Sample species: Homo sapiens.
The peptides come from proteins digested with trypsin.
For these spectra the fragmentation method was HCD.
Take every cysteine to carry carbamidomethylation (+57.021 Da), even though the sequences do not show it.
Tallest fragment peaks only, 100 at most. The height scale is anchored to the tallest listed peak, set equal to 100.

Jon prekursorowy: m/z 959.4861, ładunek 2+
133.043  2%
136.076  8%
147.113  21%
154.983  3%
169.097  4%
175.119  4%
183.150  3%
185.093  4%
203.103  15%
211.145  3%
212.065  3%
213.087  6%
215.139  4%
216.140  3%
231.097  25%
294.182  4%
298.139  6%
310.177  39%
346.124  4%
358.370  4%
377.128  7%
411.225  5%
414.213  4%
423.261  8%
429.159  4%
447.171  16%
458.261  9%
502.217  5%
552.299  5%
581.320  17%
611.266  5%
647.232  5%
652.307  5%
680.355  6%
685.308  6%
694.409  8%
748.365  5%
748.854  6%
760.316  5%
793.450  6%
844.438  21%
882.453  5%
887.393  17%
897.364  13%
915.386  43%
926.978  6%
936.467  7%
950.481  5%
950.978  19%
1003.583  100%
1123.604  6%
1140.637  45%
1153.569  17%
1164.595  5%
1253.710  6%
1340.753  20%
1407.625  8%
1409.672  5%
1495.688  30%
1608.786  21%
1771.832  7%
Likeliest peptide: TETDMSLHPLLQEIYK - 0.99
Theoretical neutral mass: 1916.9554 Da; Organism: Homo sapiens; Measured neutral mass: 1916.958 Da; Residues whose order the peaks leave open: T1-E2, T3-D4, P9-L10
Peak assignments: 136.076 [Y immonium], 147.113 [y1], 183.150 [internal-PL-CO], 203.103 [a2], 211.145 [internal-PL], 213.087 [b2-H2O], 231.097 [b2], 310.177 [y2], 346.124 [internal-ETD], 423.261 [y3], 429.159 [b4-H2O], 447.171 [b4], 552.299 [y4], 647.232 [b6-H2O], 680.355 [y5], 694.409 [internal-PLLQEI], 748.365 [b13^2], 760.316 [b7-H2O], 793.450 [y6], 844.438 [y14^2], 887.393 [a8], 897.364 [b8-H2O], 915.386 [b8], 950.481 [prec-H2O^2], 950.978 [prec-NH3^2], 1003.583 [y8], 1123.604 [y9-NH3], 1140.637 [y9], 1253.710 [y10], 1340.753 [y11], 1495.688 [b13], 1608.786 [b14], 1771.832 [b15]